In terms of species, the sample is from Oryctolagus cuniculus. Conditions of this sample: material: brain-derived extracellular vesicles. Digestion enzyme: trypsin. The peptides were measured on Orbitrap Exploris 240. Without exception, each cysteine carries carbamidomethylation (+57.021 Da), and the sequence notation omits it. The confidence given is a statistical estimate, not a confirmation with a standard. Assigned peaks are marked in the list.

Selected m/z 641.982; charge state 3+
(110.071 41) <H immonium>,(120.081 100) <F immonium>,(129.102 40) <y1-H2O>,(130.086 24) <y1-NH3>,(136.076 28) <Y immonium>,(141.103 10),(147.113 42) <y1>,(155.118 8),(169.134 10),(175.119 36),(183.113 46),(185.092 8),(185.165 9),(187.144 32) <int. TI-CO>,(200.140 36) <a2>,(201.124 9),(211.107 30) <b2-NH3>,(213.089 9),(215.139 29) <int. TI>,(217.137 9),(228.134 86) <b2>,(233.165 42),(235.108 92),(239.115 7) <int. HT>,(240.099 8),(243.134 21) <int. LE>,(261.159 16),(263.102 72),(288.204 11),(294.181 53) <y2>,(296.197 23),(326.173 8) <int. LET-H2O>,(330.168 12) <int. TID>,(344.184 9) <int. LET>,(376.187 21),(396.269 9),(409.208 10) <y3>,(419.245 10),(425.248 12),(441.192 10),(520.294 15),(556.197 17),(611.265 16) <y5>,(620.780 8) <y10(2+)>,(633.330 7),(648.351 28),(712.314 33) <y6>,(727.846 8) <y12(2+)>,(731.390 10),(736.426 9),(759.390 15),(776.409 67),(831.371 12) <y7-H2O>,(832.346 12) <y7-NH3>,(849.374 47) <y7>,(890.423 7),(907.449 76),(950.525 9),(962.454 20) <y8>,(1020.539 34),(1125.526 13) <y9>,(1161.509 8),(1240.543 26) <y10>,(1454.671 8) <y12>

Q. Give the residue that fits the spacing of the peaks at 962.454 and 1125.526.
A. gap=163.072; residue=tyrosine (Y); residue mass=163.063

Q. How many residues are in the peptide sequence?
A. Number of residues: 16.

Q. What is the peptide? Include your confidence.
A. LNLETIDYLHTSDDFK
Certainty: 99%
Probable co-eluting peptide: DFLMQQTMLR [z=2] - 175.12: y1, 263.10: b2, 288.20: y2, 376.19: b3, 419.25: y3, 520.29: y4, 648.35: y5, 776.41: y6, 907.45: y7, 1020.54: y8